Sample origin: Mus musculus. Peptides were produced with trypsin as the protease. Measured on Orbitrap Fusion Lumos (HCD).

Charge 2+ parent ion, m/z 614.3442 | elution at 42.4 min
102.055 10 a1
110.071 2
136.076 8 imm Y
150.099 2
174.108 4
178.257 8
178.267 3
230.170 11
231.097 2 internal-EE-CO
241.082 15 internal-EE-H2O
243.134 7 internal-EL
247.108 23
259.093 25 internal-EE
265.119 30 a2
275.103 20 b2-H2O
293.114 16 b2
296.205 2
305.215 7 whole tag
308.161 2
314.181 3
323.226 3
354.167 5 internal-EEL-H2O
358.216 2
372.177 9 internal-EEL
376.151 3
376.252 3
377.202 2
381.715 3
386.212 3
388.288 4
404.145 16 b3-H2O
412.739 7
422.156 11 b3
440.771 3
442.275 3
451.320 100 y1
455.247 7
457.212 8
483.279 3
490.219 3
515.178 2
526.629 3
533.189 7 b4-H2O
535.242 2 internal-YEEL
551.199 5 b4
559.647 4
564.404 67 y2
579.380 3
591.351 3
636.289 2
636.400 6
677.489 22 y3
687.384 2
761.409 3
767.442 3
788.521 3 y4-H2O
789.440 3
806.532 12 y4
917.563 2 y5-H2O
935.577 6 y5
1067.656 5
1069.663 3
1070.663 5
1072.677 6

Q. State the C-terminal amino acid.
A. Lysine, symbol K.

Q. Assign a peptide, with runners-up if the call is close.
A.
1. EYEELIK(tmtpro) | 99%